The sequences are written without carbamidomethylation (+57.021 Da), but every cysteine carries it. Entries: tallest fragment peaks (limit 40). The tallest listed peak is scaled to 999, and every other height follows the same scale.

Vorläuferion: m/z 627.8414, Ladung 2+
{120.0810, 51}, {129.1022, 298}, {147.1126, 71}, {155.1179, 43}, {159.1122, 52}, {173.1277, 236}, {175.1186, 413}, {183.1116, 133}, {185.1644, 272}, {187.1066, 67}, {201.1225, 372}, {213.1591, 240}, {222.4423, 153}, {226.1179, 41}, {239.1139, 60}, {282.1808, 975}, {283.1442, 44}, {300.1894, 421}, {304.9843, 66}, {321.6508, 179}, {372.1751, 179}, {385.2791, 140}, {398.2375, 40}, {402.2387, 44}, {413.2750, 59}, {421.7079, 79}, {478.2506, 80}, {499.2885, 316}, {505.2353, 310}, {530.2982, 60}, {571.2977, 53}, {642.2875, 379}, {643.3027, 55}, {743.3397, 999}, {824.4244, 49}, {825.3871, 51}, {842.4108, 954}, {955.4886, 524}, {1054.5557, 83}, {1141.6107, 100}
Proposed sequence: LSVIVTHSNER [99%]
PTMs: none
Calculated mass: 1253.6728 Da
Error: -3.6 ppm
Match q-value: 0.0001
Protein: BAG family molecular chaperone regulator 1 (Bag1, Q60739)
Species: Mus musculus
Neutral mass: 1253.668 Da
Order not shown by the fragments: S8-E10
Matched peaks:
159.1122  int SV-CO
173.1277  a2+
175.1186  y1+
183.1116  b2-H2O+
185.1644  int VI-CO
187.1066  int SV
201.1225  b2+
213.1591  int VI
239.1139  int TH
282.1808  b3-H2O+
300.1894  b3+
321.6508  y5++
372.1751  y6++
385.2791  a4+
413.2750  b4+
421.7079  y7++
478.2506  y8++
505.2353  y4+
571.2977  y10++
642.2875  y5+
743.3397  y6+
825.3871  y7-NH3+
842.4108  y7+
955.4886  y8+
1054.5557  y9+

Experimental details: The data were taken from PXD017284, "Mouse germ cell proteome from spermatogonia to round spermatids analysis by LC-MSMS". Sample organism: Mus musculus. The sample: material: male germ cells; fraction: fraction 3. Digested with trypsin. Spectra were acquired by HCD fragmentation; the instrument was Q Exactive HF.